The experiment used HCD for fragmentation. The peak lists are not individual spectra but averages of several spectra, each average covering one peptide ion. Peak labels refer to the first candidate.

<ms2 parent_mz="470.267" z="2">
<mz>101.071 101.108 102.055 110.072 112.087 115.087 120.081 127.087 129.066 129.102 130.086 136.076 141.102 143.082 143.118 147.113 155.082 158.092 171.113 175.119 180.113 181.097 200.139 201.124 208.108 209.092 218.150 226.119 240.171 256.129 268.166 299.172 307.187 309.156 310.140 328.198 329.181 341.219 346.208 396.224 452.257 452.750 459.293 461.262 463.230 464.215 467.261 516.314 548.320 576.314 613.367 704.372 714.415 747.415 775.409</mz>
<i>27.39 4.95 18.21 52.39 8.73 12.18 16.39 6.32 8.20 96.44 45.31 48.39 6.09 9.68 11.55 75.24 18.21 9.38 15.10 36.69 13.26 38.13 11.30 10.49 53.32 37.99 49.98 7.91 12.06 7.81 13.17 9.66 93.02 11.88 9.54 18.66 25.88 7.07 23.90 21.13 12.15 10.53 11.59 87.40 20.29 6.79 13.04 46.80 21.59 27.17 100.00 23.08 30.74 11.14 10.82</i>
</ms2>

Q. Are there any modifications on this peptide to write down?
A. No modification to report.

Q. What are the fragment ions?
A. {"y1": 147.113, "y2": 218.150, "y3": 346.208, "y4": 459.293, "y5": 516.314, "y6": 613.367, "y6^2": 307.187, "y7": 714.415, "b2": 226.119, "y1-H2O": 129.102, "y1-NH3": 130.086, "y2-H2O": 200.139, "y2-NH3": 201.124, "y3-H2O": 328.198, "y3-NH3": 329.181, "b2-H2O": 208.108, "b2-NH3": 209.092, "b3-H2O": 309.156, "b3-NH3": 310.140, "b5-H2O": 463.230, "b5-NH3": 464.215, "b6-H2O": 576.314, "b7-H2O": 704.372, "b8-H2O": 775.409, "a1": 101.071, "a3": 299.172, "parent-H2O^2": 461.262, "internal PG-CO": 127.087, "internal GI-CO": 143.118, "internal PG": 155.082, "internal GI": 171.113, "internal TPG": 256.129, "internal PGI": 268.166, "internal PGIQ": 396.224, "internal PGIQA": 467.261, "immonium K": 101.108}

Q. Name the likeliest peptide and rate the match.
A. QPTPGIQAK
Certainty: 0.99
Other possibilities: -

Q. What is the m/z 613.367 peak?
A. m/z 613.367 = y6; the last 6 residues (PGIQAK), charge 1+.